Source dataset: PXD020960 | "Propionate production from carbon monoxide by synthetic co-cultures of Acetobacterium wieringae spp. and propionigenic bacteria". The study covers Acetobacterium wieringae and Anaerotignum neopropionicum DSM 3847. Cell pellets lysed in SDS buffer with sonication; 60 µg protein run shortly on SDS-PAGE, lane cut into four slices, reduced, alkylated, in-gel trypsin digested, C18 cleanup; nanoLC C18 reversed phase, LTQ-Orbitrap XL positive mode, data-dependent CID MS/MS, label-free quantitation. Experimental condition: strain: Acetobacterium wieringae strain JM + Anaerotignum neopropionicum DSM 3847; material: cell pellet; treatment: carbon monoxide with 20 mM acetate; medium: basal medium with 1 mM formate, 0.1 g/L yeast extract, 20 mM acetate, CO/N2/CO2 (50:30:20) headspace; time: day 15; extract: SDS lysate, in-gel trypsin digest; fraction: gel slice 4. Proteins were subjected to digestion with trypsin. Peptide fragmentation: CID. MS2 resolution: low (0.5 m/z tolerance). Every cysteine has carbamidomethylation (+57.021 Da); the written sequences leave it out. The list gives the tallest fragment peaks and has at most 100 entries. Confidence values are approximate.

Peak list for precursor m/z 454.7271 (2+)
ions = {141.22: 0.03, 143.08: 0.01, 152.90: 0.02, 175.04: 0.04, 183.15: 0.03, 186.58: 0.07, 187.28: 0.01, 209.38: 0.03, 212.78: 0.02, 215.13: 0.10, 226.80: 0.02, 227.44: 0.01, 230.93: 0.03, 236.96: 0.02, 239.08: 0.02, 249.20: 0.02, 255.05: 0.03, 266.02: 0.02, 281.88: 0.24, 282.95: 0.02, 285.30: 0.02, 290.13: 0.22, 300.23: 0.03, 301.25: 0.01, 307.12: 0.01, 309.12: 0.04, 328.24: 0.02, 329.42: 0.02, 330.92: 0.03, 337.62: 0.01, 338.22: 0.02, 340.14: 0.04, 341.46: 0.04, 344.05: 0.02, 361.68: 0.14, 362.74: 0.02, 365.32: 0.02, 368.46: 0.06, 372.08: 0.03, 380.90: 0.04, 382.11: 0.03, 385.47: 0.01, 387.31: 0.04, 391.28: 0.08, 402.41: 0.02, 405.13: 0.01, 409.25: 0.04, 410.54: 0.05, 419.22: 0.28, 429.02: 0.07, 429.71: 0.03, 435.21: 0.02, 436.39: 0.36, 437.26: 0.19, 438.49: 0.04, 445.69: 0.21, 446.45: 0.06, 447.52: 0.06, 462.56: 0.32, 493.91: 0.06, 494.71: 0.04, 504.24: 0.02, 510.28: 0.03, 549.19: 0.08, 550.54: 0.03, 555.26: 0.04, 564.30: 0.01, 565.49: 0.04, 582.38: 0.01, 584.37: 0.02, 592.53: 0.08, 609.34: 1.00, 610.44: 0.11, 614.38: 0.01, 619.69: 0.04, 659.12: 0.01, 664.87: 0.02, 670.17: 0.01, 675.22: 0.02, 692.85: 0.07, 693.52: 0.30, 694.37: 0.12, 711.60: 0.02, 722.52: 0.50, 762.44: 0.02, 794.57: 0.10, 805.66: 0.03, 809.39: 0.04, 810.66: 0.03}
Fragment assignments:
| m/z | ion |
|---|---|
| 290.13 | y2 +DR |
| 462.56 | y4 +GD |
| 609.34 | y5 +F |
| 722.52 | y6 +I |
| 361.68 | y6²⁺ |
| 300.23 | b3 +VSI |
| 447.52 | b4 +F |
| 387.31 | y3-H2O |
| 445.69 | parent-H2O²⁺ |
| 610.44 | y5 M+1 |
Shortlist:
* VSIFGDDR: very high
Molecular formula: C39H61N11O14 | Error: -0.3 ppm | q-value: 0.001 | Source protein: Ribosome-binding factor A (rbfA, A0A1F2PDJ3) | Position in protein: 53-60 | Neutral mass: 907.440 Da